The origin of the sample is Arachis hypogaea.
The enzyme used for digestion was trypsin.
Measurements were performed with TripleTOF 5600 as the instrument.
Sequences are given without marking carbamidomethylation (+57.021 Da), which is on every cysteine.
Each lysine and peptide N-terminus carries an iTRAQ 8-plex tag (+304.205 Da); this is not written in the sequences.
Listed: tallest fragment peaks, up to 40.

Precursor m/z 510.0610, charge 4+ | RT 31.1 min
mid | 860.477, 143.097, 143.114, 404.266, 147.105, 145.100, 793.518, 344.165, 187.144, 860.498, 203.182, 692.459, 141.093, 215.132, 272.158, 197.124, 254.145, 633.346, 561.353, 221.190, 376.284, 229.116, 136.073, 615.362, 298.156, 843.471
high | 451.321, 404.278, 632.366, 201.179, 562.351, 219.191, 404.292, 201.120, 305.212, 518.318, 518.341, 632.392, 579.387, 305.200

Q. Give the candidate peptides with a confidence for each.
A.
1. VNNLDLTGITLQK - 99%

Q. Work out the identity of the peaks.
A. 451.321 y1, 579.387 y2, 692.459 y3, 793.518 y4, 404.278 b1, 518.318 b2, 632.366 b3, 860.477 b5, 562.351 y2-NH3, 376.284 a1, 272.158 int. LTG, 305.212 whole tag

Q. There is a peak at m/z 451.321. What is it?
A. m/z 451.321 is assigned as y1, that is, the last residue (K), charge 1+.